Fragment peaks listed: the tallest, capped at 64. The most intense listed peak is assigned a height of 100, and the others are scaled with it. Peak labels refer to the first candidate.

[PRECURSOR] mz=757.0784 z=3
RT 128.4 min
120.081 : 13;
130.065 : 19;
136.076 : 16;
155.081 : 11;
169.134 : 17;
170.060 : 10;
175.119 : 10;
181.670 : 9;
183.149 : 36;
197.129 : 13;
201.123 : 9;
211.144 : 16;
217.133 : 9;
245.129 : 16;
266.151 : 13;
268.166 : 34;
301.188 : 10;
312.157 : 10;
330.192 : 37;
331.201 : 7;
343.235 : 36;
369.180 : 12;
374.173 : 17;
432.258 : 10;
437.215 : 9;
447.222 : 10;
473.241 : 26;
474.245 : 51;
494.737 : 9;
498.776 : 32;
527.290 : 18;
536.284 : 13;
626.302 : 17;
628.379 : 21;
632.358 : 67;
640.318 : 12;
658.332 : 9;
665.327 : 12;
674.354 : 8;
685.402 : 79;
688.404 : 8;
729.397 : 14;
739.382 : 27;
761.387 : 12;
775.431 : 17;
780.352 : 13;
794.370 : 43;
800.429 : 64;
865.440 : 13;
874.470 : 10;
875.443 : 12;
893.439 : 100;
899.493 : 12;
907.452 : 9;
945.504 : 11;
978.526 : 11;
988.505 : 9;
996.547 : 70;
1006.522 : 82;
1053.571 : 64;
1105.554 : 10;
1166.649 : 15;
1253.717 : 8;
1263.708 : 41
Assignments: y1 at 175.119; y4 at 432.258; y6 at 628.379; y7 at 685.402; y8 at 800.429; y9 at 899.493; y10 at 996.547; y10^2 at 498.776; y11 at 1053.571; y11^2 at 527.290; y12 at 1166.649; y13 at 1263.708; y13^2 at 632.358; b4 at 437.215; b5 at 536.284; b6 at 665.327; b7 at 794.370; b8 at 893.439; b8^2 at 447.222; b9 at 1006.522; b9-H2O at 988.505; a8 at 865.440; a9 at 978.526; internal GP at 155.081; internal PV-CO at 169.134; internal IP-CO at 183.149; internal PV at 197.129; internal VT at 201.123; internal IP at 211.144; internal PLG at 268.166; internal PVD at 312.157; internal GPVD at 369.180
First choice: IGHEVEEVIPLGPVDGPVTVGR
Confidence in the match: 0.99
Alternative assignments: none close
Backbone bonds with an ion: 15 of 21; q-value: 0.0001; From protein: Phenylalanine--tRNA ligase beta subunit (pheT, P9WFU1); Residues: 33-54

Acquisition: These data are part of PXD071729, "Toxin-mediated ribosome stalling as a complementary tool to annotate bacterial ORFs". The sample under study is from Mycobacterium tuberculosis H37Rv. Protein digestion was performed with trypsin. Instrument of acquisition: Orbitrap Eclipse.